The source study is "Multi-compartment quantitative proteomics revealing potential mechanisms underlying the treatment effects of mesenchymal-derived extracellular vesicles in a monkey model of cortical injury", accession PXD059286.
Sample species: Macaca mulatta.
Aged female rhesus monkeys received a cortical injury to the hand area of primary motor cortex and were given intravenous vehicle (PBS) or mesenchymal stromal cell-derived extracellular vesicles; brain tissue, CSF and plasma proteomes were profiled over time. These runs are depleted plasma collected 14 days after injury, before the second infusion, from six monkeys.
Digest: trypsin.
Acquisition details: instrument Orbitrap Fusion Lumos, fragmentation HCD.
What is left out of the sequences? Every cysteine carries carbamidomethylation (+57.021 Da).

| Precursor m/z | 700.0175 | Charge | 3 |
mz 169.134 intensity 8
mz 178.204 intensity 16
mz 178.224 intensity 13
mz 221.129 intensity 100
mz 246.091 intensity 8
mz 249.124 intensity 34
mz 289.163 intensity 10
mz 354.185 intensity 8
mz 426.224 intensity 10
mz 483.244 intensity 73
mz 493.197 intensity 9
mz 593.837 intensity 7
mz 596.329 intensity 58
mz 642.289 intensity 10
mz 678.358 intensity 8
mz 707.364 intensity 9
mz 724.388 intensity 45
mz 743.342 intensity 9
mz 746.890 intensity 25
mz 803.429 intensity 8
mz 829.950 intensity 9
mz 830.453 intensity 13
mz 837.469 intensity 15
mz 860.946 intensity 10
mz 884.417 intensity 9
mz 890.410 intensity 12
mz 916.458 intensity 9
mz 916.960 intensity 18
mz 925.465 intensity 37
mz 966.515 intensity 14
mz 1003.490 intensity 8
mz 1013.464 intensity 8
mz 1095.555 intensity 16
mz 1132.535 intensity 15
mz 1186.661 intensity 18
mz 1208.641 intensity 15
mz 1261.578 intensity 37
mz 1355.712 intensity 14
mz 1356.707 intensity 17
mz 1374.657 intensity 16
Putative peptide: TFEDLHFLEELQLGHNR
Est. probability: 0.99
Modified residues: none | Calculated monoisotopic mass: 2097.0280 Da | Mass error: +1.3 ppm | Explained intensity: 85% | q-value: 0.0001
Peaks accounted for: 289.163 y2; 426.224 y3; 483.244 y4; 596.329 y5; 724.388 y6; 837.469 y7; 966.515 y8; 1095.555 y9; 1208.641 y10; 1355.712 y11; 678.358 y11 2+; 746.890 y12 2+; 803.429 y13 2+; 860.946 y14 2+; 925.465 y15 2+; 249.124 b2; 493.197 b4; 743.342 b6; 890.410 b7; 1003.490 b8; 1132.535 b9; 1261.578 b10; 1374.657 b11; 707.364 y6-NH3; 354.185 y6-NH3 2+; 916.458 y15-H2O 2+; 916.960 y15-NH3 2+; 221.129 a2; 1356.707 y11 isotope